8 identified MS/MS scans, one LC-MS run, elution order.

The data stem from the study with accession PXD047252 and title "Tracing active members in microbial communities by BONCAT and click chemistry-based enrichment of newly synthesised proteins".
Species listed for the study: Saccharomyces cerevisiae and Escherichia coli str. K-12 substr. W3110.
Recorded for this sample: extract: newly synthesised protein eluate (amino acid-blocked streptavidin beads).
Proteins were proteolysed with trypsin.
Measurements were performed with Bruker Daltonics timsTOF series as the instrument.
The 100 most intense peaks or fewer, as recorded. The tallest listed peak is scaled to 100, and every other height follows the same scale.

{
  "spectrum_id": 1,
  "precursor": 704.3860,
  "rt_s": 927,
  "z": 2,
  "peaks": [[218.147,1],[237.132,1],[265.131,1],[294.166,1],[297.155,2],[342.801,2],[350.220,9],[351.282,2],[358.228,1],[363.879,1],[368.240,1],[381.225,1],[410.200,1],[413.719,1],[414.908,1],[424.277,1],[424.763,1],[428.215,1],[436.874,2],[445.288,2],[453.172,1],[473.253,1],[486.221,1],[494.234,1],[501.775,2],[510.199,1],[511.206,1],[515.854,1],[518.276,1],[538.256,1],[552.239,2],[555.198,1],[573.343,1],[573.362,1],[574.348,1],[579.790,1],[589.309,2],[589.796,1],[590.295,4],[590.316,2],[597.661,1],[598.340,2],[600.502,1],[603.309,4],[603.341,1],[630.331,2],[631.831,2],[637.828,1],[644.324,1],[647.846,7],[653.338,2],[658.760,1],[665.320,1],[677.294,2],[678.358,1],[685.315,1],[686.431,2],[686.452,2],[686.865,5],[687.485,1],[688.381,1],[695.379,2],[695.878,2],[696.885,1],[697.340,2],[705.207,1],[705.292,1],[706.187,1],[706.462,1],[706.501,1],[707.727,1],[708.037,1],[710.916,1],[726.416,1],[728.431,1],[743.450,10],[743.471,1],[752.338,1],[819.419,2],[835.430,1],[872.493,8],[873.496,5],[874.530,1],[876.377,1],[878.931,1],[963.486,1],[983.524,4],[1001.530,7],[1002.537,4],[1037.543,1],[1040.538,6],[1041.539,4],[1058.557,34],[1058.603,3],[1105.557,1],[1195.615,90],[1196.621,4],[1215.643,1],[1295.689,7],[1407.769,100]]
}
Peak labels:
ion	m/z
y4+	445.29
y5+ +Q	573.34
y6+ +L	686.43
y7+ +G	743.45
y8+ +E	872.49
y9+ +E	1001.53
y10+ +G	1058.56
y11+ +H	1195.62
y12++ +V	647.85
b3+ +LVH	350.22
b6+ +GEE	665.32
b8+ +GL	835.43
b9+ +Q	963.49
b11+ +AA	1105.56
y9-H2O+	983.52
y10-H2O+	1040.54
y11-H2O++	589.31
y11-NH3++	589.80
b5-H2O+	518.28
b12-H2O+	1215.64
prec-H2O++	695.38
prec-NH3++	695.88
prec+	1407.77
int(VH)	237.13
int(EGLQ)	428.22
int(HGEE)	453.17
y8+ 13C	873.50
y9+ 13C	1002.54
y10-H2O+ 13C	1041.54
y11+ 13C	1196.62
Best hit: LVHGEEGLQAAKR
Posterior probability: 99%
Chemical formula: C60H102N20O19
Calculated monoisotopic mass: 1406.7630 Da
Intensity explained: 76%
Bond coverage: 10 of 12
From protein: Tyrosine--tRNA ligase (tyrS, P0AGK0)
Taxon: Escherichia coli

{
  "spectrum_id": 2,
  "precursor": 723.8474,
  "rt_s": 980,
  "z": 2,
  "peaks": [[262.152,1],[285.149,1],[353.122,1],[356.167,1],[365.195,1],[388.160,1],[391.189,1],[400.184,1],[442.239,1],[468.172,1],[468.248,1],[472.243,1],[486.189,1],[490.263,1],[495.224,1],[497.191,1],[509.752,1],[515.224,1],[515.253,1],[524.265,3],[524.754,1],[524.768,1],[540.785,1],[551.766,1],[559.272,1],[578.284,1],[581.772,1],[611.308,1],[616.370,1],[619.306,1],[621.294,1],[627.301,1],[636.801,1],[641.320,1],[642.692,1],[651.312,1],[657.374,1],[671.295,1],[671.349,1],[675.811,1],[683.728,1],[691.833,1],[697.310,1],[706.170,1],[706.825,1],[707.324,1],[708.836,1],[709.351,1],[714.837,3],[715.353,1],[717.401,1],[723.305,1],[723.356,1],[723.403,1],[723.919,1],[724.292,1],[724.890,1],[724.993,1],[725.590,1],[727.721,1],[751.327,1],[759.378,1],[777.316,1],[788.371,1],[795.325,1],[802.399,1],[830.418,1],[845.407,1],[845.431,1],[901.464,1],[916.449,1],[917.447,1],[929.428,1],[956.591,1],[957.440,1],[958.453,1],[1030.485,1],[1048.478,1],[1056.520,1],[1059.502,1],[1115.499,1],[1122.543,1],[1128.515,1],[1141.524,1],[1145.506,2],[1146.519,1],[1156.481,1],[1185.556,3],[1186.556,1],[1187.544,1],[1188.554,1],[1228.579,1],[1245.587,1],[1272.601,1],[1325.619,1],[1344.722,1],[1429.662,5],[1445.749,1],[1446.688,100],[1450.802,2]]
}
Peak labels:
ion	m/z
y2+ +SR	262.15
y3+ +E	391.19
y4+ +V	490.26
y5+ +E	619.31
y9++	524.27
y10++ +D	581.77
b4+	400.18
b9+	957.44
b10+ +V	1056.52
b11+ +E	1185.56
b12+ +S	1272.60
b12++	636.80
y4-H2O+	472.24
y7-NH3+	845.41
y8-NH3+	916.45
y9-NH3+	1030.49
y9-H2O++	515.25
y10-NH3+	1145.51
b5-NH3+	497.19
prec-H2O++	714.84
prec+	1446.69
y9++ 13C	524.77
y10-NH3+ 13C	1146.52
b11+ 13C	1186.56
Best hit: NAVDNASREVESR
Posterior probability: 90%
Chemical formula: C56H95N21O24
Calculated monoisotopic mass: 1445.6859 Da
Intensity explained: 79%
Bond coverage: 7 of 12
From protein: Nucleotide-binding protein YajQ (yajQ, P0A8E9)
Taxon: Escherichia coli

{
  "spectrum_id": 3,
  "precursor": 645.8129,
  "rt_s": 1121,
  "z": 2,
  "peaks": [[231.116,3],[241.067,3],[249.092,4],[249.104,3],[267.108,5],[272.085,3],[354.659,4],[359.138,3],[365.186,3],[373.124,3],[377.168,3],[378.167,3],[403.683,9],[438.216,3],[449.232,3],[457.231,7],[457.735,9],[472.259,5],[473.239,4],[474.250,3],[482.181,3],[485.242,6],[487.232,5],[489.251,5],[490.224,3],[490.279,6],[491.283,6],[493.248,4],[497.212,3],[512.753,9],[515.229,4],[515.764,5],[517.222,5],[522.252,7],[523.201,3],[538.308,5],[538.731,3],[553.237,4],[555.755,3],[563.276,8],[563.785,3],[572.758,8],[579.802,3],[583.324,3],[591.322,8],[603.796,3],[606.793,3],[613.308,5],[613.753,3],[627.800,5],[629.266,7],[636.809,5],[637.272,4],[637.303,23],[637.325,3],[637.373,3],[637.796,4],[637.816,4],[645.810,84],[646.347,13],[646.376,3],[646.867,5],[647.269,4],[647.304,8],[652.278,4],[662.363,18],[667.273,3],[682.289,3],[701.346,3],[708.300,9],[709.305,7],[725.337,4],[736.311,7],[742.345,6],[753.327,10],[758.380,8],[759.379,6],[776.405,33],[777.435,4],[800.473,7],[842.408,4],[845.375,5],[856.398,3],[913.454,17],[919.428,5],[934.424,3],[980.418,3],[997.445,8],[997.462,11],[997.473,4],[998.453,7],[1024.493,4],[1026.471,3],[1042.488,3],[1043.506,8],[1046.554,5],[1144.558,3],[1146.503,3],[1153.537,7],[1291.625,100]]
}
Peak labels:
ion	m/z
y4+	538.31
y6+ +HT	776.41
y9+ +GGR	1046.55
b5+	515.23
b6+ +H	652.28
b7+ +T	753.33
b7++	377.17
b9+ +PF	997.45
b10++ +F	572.76
b5-H2O+	497.21
b7-NH3+	736.31
b9-NH3+	980.42
b9-H2O++	490.22
a7+	725.34
prec-H2O++	636.81
prec-NH3++	637.30
prec++	645.81
int(TPFF)	493.25
b9+ 13C	998.45
Best hit: DEGGRHTPFFK
Posterior probability: 99%
Chemical formula: C58H83N17O17
Calculated monoisotopic mass: 1289.6153 Da
Intensity explained: 30%
Bond coverage: 6 of 10
From protein: Elongation factor Tu (tufA, P0A6N3)
Taxon: Escherichia coli

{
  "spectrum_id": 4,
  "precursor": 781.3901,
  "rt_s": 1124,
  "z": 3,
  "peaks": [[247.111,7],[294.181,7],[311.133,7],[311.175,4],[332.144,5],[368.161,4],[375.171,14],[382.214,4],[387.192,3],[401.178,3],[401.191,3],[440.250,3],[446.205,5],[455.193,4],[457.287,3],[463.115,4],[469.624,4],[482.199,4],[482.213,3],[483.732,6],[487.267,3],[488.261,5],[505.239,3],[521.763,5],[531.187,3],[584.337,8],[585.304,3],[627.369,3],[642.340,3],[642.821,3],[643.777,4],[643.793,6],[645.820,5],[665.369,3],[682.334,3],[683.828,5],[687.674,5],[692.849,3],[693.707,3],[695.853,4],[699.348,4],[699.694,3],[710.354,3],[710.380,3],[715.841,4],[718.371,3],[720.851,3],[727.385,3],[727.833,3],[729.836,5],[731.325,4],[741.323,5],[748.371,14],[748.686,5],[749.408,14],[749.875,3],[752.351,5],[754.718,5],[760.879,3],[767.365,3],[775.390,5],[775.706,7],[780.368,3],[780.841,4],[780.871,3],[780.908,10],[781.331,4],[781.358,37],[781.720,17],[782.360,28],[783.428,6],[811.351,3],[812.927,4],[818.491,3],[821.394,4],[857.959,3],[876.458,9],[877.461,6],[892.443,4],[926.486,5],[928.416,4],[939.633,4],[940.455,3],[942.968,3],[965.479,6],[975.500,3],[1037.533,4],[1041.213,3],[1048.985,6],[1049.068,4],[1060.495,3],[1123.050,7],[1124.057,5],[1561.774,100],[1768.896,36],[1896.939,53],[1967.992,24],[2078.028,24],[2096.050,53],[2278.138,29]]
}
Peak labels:
ion	m/z
y4+	457.29
y14++	812.93
y16+ +GS	1768.90
y17+ +Q	1896.94
y18+ +A	1967.99
y19+ +Q	2096.05
y20+++ +M[+15.9949]	748.37
b2+ +VM[+15.9949]	247.11
b3+ +Q	375.17
b4+ +A	446.21
b10+	1060.50
y17-NH3++	940.46
y18-H2O++	975.50
y19-H2O+	2078.03
b12-H2O++	642.82
prec-H2O+++	775.39
prec-NH3+++	775.71
int(QGSQ)	401.18
Best hit: VM[+15.9949]QAQGSQLTNKYAEGYPGKR
Posterior probability: 90%
Chemical formula: C100H160N30O33S
Calculated monoisotopic mass: 2341.1485 Da
Intensity explained: 33%
Bond coverage: 8 of 20
From protein: Serine hydroxymethyltransferase (glyA, Q8XA55)
Taxon: Escherichia coli

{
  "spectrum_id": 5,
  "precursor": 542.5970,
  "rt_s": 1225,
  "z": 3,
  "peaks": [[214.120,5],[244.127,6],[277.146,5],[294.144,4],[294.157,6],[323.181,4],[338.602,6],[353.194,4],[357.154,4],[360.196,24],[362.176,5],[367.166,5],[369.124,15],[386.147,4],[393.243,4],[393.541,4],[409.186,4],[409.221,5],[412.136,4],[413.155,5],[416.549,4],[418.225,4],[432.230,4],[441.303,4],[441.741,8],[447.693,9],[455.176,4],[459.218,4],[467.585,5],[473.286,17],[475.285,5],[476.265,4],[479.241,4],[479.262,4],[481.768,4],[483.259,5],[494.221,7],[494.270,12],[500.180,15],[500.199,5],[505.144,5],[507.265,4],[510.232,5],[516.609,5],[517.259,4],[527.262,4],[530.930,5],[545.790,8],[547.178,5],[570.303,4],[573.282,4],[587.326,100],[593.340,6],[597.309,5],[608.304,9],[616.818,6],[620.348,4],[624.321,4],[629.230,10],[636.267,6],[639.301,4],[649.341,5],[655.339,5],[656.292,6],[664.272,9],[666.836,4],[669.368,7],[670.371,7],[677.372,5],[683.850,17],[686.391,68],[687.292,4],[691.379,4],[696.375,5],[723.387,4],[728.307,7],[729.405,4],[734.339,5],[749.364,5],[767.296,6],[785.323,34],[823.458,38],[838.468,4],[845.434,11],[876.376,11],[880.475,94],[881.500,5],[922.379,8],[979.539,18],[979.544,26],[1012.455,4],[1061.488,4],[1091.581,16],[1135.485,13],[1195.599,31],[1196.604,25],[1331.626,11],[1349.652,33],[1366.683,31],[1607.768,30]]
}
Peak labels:
ion	m/z
y4+	360.20
y5+ +L	473.29
y6+ +N	587.33
y7+ +V	686.39
y8+ +H	823.46
y9+ +G	880.48
y10+ +V	979.54
y12+ +SE	1195.60
y13++ +N	655.34
y14+ +G	1366.68
y14++	683.85
y15++ +M	749.36
y6-NH3+	570.30
y7-NH3+	669.37
y9-NH3++	432.23
y10-NH3++	481.77
y11-NH3+	1091.58
y11-H2O++	545.79
y14-NH3+	1349.65
b4-H2O+	413.16
b5-H2O+	500.20
b6-H2O+	629.23
b7-H2O+	728.31
b8-H2O+	785.32
b9-H2O+	922.38
b11-H2O+	1135.49
int(VN)	214.12
int(VGH)	294.16
y12+ 13C	1196.60
Best hit: QMGNSEVGHVNLGAGR
Posterior probability: 99%
Chemical formula: C65H108N24O23S
Calculated monoisotopic mass: 1624.7740 Da
Intensity explained: 60%
Bond coverage: 11 of 15
From protein: 2,3-bisphosphoglycerate-independent phosphoglycerate mutase (gpmI, Q8XDE9)
Taxon: Escherichia coli

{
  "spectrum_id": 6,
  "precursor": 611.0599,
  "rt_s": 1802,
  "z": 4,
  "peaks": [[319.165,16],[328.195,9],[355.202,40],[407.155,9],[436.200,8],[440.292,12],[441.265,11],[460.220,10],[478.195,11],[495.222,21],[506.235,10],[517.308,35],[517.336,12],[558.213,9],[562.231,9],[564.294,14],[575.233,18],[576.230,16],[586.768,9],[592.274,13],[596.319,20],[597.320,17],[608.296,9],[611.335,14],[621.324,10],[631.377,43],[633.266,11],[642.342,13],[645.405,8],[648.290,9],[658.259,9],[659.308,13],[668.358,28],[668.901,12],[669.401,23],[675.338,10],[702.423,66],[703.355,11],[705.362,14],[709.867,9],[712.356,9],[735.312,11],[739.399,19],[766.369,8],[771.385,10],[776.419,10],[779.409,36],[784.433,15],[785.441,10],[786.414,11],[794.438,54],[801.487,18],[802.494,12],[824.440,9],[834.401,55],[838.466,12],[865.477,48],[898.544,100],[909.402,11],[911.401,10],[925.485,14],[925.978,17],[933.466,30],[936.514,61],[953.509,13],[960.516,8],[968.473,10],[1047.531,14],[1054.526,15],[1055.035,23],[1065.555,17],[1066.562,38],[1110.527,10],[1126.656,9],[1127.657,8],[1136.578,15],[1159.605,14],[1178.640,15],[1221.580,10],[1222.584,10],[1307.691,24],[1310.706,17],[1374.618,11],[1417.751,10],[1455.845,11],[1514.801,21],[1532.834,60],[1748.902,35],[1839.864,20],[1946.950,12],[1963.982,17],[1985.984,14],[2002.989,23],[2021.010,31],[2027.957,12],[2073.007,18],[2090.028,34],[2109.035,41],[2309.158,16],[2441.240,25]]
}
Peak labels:
ion	m/z
y4+	517.34
y5+ +N	631.38
y6+ +Y	794.44
y7+ +A	865.48
y8+ +A	936.51
y9+ +E	1065.56
y10+ +I	1178.64
y11+ +E	1307.69
y13+ +PK	1532.83
y14++ +D	824.44
y15+ +T	1748.90
y16++ +T	925.49
y17+ +N	1963.98
y18+ +G	2021.01
y19++ +S	1054.53
y19+++	703.36
b6+	592.27
b9+ +TTD	909.40
y6-H2O+	776.42
y9-H2O+	1047.53
y12-H2O+	1417.75
y13-H2O+	1514.80
y17-NH3+	1946.95
y18-H2O+	2002.99
y19-H2O+	2090.03
b5-H2O+	460.22
int(YNE)	407.16
int(AYNE)	478.20
int(PKEIE)	597.32
int(PKEIEA)	668.36
y19++ 13C	1055.04
Best hit: LGYSGNTTDPKEIEAAYNELKK
Posterior probability: 99%
Chemical formula: C107H169N27O38
Calculated monoisotopic mass: 2440.2122 Da
Intensity explained: 37%
Bond coverage: 15 of 21
From protein: Spermidine/putrescine-binding periplasmic protein (potD, P0AFK9)
Taxon: Escherichia coli

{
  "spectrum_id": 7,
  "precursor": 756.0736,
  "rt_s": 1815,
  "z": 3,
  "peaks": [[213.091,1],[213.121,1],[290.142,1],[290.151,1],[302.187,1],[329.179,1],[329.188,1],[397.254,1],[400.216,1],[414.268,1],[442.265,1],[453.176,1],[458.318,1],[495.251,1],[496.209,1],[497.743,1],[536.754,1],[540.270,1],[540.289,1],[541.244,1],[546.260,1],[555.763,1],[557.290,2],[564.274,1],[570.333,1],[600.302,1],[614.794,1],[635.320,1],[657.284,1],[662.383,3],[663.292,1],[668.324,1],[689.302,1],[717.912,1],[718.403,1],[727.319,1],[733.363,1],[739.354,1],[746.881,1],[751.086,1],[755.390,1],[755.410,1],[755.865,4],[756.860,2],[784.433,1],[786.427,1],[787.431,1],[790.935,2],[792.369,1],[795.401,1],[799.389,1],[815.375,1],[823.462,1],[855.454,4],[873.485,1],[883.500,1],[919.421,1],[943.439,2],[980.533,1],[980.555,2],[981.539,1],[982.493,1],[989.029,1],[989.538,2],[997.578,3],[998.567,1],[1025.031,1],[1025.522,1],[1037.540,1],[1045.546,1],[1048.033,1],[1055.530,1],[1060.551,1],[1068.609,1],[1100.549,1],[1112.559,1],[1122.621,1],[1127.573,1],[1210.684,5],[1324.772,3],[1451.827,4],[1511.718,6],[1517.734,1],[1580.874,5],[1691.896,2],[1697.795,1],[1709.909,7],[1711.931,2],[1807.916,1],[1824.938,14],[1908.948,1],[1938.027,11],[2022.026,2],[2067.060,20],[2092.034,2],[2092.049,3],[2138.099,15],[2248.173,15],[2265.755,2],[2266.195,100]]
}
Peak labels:
ion	m/z
y2+ +DR	290.14
y8+	997.58
y9+ +A	1068.61
y10++ +A	570.33
y11+ +A	1210.68
y12++ +L	662.38
y13+ +Q	1451.83
y14+ +E	1580.87
y14++	790.94
y15+ +E	1709.91
y15++	855.45
y16+ +D	1824.94
y17+ +I	1938.03
y18+ +E	2067.06
y19+ +A	2138.10
b3+ +KAE	329.18
b4+ +I	442.27
b5+ +D	557.29
b7+ +EE	815.38
b8+ +Q	943.44
b10+ +LA	1127.57
b10++	564.27
b12++ +AA	635.32
b14++ +PV	733.36
b16+ +II	1691.90
b18++ +RE	989.03
b19+ +D	2092.05
y6-NH3+	784.43
y7-NH3+	883.50
y8-NH3+	980.56
y10-NH3+	1122.62
y13-NH3++	717.91
y16-NH3+	1807.92
y18-H2O++	1025.03
y19-H2O++	1060.55
b4-NH3++	213.12
b5-NH3+	540.27
b6-H2O+	668.32
b10-NH3++	555.76
b18-NH3++	980.53
b19-H2O++	1037.54
a4+	414.27
prec+	2266.20
Best hit: KAEIDEEQLAAAPVIIREDR
Posterior probability: 99%
Chemical formula: C97H164N28O34
Calculated monoisotopic mass: 2265.1965 Da
Intensity explained: 75%
Bond coverage: 16 of 19
From protein: Arginine--tRNA ligase (argS, Q8XCH2)
Taxon: Escherichia coli

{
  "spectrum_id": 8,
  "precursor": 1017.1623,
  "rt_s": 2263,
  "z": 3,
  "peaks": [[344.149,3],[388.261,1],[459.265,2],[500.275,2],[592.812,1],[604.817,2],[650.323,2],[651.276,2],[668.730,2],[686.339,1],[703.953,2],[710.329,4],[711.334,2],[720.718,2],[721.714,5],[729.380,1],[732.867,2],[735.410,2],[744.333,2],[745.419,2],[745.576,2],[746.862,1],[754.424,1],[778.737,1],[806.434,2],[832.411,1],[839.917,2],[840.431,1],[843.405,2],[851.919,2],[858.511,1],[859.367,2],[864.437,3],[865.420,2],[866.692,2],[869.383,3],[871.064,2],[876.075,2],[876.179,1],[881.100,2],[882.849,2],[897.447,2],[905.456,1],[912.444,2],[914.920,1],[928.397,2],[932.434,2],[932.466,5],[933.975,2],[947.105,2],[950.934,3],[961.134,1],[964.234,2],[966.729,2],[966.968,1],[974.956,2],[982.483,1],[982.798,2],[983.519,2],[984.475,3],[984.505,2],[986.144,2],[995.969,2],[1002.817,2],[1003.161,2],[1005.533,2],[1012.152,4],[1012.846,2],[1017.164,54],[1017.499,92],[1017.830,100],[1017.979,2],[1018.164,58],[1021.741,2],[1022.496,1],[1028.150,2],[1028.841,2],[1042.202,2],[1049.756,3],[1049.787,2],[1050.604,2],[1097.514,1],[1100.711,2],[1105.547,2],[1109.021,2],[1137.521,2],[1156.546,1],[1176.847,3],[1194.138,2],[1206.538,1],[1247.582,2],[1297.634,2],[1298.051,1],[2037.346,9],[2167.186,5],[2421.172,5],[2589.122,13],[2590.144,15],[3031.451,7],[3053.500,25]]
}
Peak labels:
ion	m/z
y11++	604.82
y12++ +Y	686.34
y17++	982.48
y21+	2421.17
b3+ +VDE	344.15
b7+	744.33
b8+ +V	843.41
b14++	746.86
b15++ +W	839.92
b16-H2O++	912.44
prec+++	1017.16
prec+++ 13C	1017.50
prec+++ 13C2	1017.83
prec+++ 13C3	1018.16
Best hit: VDEIATDVDKTPHAWYFQQAGNGIFAR
Posterior probability: 90%
Chemical formula: C138H201N37O42
Calculated monoisotopic mass: 3048.4730 Da
Intensity explained: 58%
Bond coverage: 8 of 26
From protein: Aspartate carbamoyltransferase catalytic subunit (pyrB, P0A788)
Taxon: Escherichia coli